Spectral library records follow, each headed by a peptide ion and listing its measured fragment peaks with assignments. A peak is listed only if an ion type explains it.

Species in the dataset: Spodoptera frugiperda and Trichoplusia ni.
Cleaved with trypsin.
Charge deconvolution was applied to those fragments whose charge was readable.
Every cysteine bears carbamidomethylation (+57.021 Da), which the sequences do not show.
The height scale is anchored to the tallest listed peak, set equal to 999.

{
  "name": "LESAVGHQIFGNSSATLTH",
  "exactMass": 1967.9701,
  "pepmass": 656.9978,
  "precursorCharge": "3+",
  "masses": [110.072, 120.081, 129.066, 156.077, 195.089, 215.139, 239.114, 243.134, 257.124, 323.145, 370.209, 471.257, 542.295, 629.328, 716.354, 822.408, 1034.491],
  "heights": [691, 839, 105, 931, 132, 999, 194, 529, 500, 159, 100, 140, 99, 97, 116, 183, 137],
  "ion": ["imm(H)", "imm(F)", "y2(2+)", "y1", "internal GH", "a2", "y2-18", "b2", "y2", "internal GHQ", "y3", "y4", "y5", "y6", "y7", "b8", "y10"]
}
Reliability: 0.99

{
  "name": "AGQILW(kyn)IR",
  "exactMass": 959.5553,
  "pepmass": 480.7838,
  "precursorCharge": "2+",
  "masses": [129.066, 158.092, 175.119, 257.123, 271.175, 288.203, 461.251, 478.277, 591.360, 704.444],
  "heights": [476, 246, 872, 429, 158, 205, 553, 392, 999, 691],
  "ion": ["b2", "y1-17", "y1", "b3", "y2-17", "y2", "y3-17", "y3", "y4", "y5"]
}
Reliability: 0.90